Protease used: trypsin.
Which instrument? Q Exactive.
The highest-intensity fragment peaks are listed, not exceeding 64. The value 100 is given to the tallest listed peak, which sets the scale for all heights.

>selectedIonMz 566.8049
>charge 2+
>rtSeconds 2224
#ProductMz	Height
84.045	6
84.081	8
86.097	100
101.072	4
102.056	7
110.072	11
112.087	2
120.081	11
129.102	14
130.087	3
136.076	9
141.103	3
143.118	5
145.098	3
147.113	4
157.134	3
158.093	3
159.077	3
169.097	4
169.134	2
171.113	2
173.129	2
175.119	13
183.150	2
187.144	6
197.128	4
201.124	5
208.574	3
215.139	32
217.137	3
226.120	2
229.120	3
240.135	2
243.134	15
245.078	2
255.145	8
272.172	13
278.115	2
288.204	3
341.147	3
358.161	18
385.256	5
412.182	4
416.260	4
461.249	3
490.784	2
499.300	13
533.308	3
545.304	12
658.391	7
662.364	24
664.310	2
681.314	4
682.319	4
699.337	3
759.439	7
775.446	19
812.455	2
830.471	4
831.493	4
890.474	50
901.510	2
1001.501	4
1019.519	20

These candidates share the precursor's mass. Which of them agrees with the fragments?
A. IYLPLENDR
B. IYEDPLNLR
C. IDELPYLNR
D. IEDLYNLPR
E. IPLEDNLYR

Candidate D, IEDLYNLPR.

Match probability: 0.99
Fragment ions: 84.045: immonium E-H2O, 86.097: immonium L/I, 102.056: immonium E, 112.087: immonium R-NH3, 136.076: immonium Y, 158.093: y1-NH3, 175.119: y1, 201.124: internal DL-CO, 215.139: a2, 229.120: internal DL, 243.134: b2, 245.078: internal ED, 255.145: y2-NH3, 272.172: y2, 278.115: internal YN, 358.161: b3, 385.256: y3, 499.300: y4, 662.364: y5, 775.446: y6, 890.474: y7, 1001.501: y8-H2O, 1019.519: y8